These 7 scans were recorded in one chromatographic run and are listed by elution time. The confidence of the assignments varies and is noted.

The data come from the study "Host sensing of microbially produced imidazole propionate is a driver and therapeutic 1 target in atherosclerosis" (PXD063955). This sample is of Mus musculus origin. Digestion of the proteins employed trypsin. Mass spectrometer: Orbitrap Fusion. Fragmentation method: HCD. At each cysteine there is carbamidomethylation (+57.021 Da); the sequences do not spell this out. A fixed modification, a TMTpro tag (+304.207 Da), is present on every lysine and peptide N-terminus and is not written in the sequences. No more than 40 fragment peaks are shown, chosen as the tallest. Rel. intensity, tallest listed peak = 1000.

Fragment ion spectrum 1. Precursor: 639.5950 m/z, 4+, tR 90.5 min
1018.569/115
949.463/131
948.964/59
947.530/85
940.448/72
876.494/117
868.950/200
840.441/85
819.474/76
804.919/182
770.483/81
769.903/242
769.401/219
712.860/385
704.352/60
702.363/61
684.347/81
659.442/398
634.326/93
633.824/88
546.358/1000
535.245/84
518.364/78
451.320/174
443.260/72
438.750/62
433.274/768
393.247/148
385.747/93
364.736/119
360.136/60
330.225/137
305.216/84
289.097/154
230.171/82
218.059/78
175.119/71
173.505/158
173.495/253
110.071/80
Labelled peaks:
175.119 y1 +R
770.483 y3 +KY
385.747 y3^2+
443.260 y4^2+ +D
633.824 y7^2+ +HED
684.347 y8^2+ +T
712.860 y9^2+ +G
769.401 y10^2+ +I
804.919 y11^2+ +A
840.441 y12^2+ +A
868.950 y13^2+ +G
948.964 y14^2+ +C
433.274 b1 +Q
546.358 b2 +L
659.442 b3 +L
819.474 b4 +C
876.494 b5 +G
947.530 b6 +A
1018.569 b7 +A
704.352 y9-NH3^2+
940.448 y14-NH3^2+
769.903 b12-NH3^2+
518.364 a2
218.059 int. CG
289.097 int. CGA
360.136 int. CGAA
110.071 Imm-H
305.216 cleaved tag
634.326 y7^2+ 13C
949.463 y14^2+ 13C
Proposed sequence: QLLCGAAIGTHEDDKYR (99%)

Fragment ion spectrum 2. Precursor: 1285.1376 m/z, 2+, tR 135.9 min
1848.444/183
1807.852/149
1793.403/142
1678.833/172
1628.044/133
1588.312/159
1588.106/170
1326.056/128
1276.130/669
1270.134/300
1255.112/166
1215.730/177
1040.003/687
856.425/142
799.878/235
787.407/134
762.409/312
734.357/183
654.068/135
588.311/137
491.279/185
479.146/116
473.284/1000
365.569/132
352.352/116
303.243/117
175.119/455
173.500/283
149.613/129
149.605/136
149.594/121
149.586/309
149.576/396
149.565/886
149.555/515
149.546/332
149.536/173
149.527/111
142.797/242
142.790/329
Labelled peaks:
175.119 y1 +R
473.284 y4 +VAQ
588.311 y5 +D
787.407 y7 +AQ
1678.833 y16
1807.852 y17 +E
1040.003 y19^2+ +RD
491.279 b2 +AD
762.409 b4 +RD
734.357 b11^2+
799.878 b12^2+ +M
856.425 b13^2+ +L
1276.130 prec-H2O^2+
Proposed sequence: ADRDESSPYAAMLAAQDVAQR (99%)

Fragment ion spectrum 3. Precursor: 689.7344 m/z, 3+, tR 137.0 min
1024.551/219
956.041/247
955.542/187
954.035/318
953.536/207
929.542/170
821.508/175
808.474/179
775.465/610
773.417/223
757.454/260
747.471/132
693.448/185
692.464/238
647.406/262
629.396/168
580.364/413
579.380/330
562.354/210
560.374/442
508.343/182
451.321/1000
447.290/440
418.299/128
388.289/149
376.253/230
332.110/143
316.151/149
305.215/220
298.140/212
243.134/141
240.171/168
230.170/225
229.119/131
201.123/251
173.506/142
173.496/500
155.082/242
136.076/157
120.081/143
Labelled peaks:
451.321 y1 +K
580.364 y2 +E
693.448 y3 +L
808.474 y4 +D
418.299 b1 +L
562.354 y2-H2O
298.140 int. LSD-H2O
316.151 int. LSD
305.215 cleaved tag
Proposed sequence: LELENRLSDLEK (75%)

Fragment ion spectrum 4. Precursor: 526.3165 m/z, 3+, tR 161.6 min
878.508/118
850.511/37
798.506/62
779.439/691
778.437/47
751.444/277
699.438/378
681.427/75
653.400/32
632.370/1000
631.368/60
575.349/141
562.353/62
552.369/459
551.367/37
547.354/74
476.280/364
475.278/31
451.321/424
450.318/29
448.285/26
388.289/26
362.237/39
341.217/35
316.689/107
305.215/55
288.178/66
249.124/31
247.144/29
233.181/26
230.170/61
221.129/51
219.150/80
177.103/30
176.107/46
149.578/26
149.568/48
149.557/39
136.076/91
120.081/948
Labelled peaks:
451.321 y1 +K
552.369 y2 +T
699.438 y3 +F
798.506 y4 +V
362.237 b1 +G
476.280 b2 +N
575.349 b3 +V
632.370 b4 +G
779.439 b5 +F
878.508 b6 +V
681.427 y3-H2O
341.217 y3-H2O^2+
448.285 a2
547.354 a3
751.444 a5
850.511 a6
219.150 int. FV-CO
221.129 int. FT-CO
247.144 int. FV
249.124 int. FT
120.081 Imm-F
305.215 cleaved tag
Proposed sequence: GNVGFVFTK (99%)

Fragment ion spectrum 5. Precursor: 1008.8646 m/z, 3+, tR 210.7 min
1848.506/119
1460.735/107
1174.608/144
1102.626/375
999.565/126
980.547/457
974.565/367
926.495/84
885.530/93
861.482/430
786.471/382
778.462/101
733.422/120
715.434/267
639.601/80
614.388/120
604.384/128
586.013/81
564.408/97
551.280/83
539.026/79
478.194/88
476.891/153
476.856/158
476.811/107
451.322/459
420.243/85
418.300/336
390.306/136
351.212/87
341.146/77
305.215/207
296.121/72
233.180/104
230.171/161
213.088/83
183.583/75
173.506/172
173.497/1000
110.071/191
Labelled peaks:
451.322 y1 +K
614.388 y2 +Y
715.434 y3 +T
786.471 y4 +A
1174.608 y7 +ECV
1460.735 y10 +TNA
418.300 b1 +I
604.384 b2 +W
733.422 b3 +E
861.482 b4 +Q
974.565 b5 +I
1102.626 b6 +Q
390.306 a1
213.088 int. PD
341.146 int. QPD
110.071 Imm-H
305.215 cleaved tag
Proposed sequence: IWEQIQPDLHTNAECVATYK (99%)

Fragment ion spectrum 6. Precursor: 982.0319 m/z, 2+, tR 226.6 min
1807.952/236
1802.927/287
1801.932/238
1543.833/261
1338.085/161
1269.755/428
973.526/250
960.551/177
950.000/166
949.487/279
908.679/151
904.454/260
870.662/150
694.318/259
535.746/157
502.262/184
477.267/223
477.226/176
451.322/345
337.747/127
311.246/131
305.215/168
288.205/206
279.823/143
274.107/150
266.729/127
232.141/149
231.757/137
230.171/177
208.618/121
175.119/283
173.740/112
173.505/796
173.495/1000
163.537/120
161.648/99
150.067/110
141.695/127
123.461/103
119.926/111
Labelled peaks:
175.119 y1 +R
288.205 y2 +L
960.551 y9
1269.755 y12 +PLV
1543.833 y14 +NC
694.318 b3 +DNC
904.454 b5 +PL
973.526 prec-NH3^2+
305.215 cleaved tag
Proposed sequence: DNCPLVANLVTSSLR (90%)

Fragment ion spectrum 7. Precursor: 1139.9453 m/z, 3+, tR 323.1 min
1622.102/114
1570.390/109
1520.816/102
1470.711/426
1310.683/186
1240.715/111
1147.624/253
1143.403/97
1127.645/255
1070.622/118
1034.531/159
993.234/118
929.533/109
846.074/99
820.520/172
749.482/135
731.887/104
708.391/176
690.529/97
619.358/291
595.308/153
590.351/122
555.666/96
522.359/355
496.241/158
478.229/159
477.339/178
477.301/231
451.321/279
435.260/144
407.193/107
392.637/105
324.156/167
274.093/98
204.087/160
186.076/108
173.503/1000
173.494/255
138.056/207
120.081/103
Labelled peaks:
451.321 y1 +K
522.359 y2 +A
749.482 y4 +VQ
820.520 y5 +A
1070.622 y7 +SY
1127.645 y8 +G
1240.715 y9 +L
590.351 b3 +DGI
1034.531 b7
1147.624 b8 +I
1310.683 b9 +Y
1470.711 b10 +C
324.156 int. PPE
496.241 int. PPETA
595.308 int. PPETAV
Proposed sequence: DGILSDEIYCPPETAVLLGSYAVQAK (90%)